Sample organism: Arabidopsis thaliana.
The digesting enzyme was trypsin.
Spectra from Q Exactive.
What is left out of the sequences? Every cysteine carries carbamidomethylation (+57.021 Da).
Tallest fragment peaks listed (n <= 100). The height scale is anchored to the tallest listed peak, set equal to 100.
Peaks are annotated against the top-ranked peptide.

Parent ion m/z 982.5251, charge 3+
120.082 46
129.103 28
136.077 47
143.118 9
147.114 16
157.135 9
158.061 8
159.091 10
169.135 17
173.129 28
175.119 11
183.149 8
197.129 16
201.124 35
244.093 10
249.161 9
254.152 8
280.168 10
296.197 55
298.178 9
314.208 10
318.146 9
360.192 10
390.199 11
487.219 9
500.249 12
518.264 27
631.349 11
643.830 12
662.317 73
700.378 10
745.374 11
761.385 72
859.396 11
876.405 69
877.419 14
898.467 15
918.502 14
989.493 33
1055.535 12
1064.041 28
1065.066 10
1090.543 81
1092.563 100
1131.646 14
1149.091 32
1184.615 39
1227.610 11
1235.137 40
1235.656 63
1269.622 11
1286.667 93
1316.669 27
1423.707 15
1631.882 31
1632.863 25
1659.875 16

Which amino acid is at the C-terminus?
Lysine (K)

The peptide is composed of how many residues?
28 amino acid residues.

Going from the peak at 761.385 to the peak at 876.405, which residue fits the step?
The gap equals 115.020 and corresponds to aspartate (D), which has a residue mass of 115.027.

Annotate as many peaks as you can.
y1+ 147.114, y3+ 390.199, y6+ 662.317, y7+ 761.385, y8+ 876.405, y9+ 989.493, y10+ 1090.543, y12+ 1286.667, y12++ 643.830, y13++ 700.378, y20++ 1064.041, y21++ 1092.563, y22++ 1149.091, y23++ 1184.615, y24++ 1235.137, y25++ 1316.669, b2+ 201.124, b3+ 314.208, b11+ 1131.646, b16+ 1659.875, y1-H2O+ 129.103, y4-NH3+ 487.219, y8-NH3+ 859.396, y12-NH3+ 1269.622, y20-NH3++ 1055.535, b3-H2O+ 296.197, b6-H2O+ 631.349, a2+ 173.129, int. PV-CO 169.135, int. PV 197.129, int. NE 244.093, int. PVT-H2O 280.168, int. PVT 298.178, imm. Y 136.077

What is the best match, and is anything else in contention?
LSLYTALGGVRPSACLPVTIDVGTNNEK
Chance of being right: 99%

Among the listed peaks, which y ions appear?
y1, y3, y6, y7, y8, y9, y10, y12, y13, y20, y21, y22, y23, y24 and y25.

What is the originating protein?
NADP-dependent malic enzyme 4, chloroplastic (NADP-ME4, Q9CA83), residues 266 to 293 (shared; other genes: 2).

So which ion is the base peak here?
m/z 1092.563, ion y21++, the last 21 residues (GGVRPSACLPVTIDVGTNNEK), charge 2+.